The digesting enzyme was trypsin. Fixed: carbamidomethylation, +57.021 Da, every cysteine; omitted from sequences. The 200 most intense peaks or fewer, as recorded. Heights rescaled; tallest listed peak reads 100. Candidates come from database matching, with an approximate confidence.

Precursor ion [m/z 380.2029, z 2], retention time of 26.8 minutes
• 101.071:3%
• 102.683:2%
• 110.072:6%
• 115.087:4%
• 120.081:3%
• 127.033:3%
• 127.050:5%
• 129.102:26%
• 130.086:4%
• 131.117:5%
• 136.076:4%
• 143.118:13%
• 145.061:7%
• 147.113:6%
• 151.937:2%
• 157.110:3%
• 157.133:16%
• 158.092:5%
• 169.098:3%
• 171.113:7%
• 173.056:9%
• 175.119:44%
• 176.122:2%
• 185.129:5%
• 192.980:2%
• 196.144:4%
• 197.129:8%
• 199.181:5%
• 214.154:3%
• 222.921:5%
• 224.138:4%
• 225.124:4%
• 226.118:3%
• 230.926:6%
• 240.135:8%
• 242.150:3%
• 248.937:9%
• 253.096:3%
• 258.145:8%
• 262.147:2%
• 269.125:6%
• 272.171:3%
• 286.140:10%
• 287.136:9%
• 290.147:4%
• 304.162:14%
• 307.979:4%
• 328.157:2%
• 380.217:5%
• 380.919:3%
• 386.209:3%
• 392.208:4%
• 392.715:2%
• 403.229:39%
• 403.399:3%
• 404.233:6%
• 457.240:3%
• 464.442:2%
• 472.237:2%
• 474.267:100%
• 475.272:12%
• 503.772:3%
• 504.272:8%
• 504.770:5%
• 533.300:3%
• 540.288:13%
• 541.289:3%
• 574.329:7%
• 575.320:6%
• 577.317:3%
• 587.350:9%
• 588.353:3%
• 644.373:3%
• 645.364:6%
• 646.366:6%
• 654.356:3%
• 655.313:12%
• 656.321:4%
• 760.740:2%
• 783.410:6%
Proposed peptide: DGLAVER
Assignment confidence: 0.99
Close rivals: none
Mods: none | Calculated mass: 758.3923 Da | Precursor mass error: -1.3 ppm | Share of listed intensity explained: 54% | Backbone bonds with an ion: 6 of 6 | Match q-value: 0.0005 | Stretches of unproven order: none
Identified fragments: 143.12 int. GL-CO, 145.06 a2+, 157.11 y1-H2O+, 157.13 int. LA-CO, 158.09 y1-NH3+, 171.11 int. GL, 173.06 b2+, 175.12 y1+, 176.12 y1+ isotope, 185.13 int. LA, 242.15 int. GLA, 258.15 a3+, 286.14 b3+, 287.14 y2-NH3+, 304.16 y2+, 403.23 y3+, 404.23 y3+ isotope, 457.24 y4-NH3+, 474.27 y4+, 475.27 y4+ isotope, 587.35 y5+, 588.35 y5+ isotope, 644.37 y6+